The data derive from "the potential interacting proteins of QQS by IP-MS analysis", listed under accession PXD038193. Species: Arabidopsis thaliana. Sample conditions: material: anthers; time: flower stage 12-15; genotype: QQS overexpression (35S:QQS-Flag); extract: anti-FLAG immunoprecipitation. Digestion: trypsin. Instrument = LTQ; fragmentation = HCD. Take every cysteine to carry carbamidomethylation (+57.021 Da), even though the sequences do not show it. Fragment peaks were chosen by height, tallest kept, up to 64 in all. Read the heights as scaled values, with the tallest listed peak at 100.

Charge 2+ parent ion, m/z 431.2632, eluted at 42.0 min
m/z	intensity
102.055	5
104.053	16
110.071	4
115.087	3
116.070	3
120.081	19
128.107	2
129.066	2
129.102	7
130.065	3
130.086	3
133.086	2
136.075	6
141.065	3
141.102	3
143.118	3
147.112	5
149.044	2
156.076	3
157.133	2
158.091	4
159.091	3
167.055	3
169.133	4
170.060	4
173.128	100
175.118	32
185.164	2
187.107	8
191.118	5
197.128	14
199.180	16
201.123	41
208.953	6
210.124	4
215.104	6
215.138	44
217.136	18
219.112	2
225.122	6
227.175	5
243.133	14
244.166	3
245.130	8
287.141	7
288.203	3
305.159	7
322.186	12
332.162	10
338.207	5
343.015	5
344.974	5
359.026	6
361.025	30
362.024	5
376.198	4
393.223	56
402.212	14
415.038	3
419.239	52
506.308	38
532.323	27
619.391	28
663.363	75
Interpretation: ELLIAFR
How sure: very high
Alternatives: none found
Chemical formula: C41H68N10O10; Error: -0.2 ppm; Backbone bonds with an ion: 5 of 6; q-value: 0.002; Residues the ladder does not order: E1-L2
Ions assigned: a_1 at 102.06, immonium F at 120.08, y_1-NH3 at 158.09, y_1 at 175.12, a_2 at 215.14, b_2-H2O at 225.12, b_2 at 243.13, y_2-NH3 at 305.16, y_2 at 322.19, b_3-H2O at 338.21, y_3-NH3 at 376.20, y_3 at 393.22, y_4 at 506.31, y_5 at 619.39